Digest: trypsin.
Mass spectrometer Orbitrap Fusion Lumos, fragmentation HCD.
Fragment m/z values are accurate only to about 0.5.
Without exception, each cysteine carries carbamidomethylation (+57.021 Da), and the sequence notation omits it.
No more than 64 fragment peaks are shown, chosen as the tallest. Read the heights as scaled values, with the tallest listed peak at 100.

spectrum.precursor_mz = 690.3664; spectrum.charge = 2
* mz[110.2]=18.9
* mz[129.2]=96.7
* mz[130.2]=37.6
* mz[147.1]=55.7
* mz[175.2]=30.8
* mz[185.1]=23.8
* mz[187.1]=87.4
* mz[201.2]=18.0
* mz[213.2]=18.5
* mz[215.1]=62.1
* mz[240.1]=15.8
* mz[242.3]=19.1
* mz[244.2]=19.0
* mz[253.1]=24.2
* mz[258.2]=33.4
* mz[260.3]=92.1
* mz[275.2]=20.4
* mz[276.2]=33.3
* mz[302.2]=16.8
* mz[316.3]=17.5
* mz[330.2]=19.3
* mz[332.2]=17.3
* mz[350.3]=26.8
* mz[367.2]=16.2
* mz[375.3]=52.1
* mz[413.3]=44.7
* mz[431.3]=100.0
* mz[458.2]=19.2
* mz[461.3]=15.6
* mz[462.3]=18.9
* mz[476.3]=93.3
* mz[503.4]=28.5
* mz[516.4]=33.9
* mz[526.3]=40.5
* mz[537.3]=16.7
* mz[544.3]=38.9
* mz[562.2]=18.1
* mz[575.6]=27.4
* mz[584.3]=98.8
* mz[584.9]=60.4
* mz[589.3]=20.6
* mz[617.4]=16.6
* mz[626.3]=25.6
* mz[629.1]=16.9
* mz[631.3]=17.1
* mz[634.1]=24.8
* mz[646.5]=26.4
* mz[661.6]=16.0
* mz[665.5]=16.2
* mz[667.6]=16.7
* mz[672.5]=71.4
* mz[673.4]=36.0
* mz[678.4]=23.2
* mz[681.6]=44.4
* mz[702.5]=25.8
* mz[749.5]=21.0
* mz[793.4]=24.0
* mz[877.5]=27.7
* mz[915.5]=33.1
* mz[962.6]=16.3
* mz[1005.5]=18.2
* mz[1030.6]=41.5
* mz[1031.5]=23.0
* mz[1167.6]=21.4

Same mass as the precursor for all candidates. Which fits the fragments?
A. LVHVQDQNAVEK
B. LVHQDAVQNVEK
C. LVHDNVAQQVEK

Option C. Matching b and y ions: 12 for A, 13 for B and 19 for C.

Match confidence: 0.99
Explained peaks:
147.1  y1
276.2  y2
375.3  y3
631.3  y5
702.5  y6
915.5  y8
458.2  y8++
1030.6  y9
1167.6  y10
584.3  y10++
634.1  y11++
213.2  b2
350.3  b3
678.4  b6
749.5  b7
877.5  b8
1005.5  b9
617.4  b11++
129.2  y1-H2O
332.2  b3-H2O
562.2  b5-NH3
185.1  a2
503.4  y4 or b9++
681.6  precursor-H2O++
110.2  imm(H)
1031.5  y9 M+1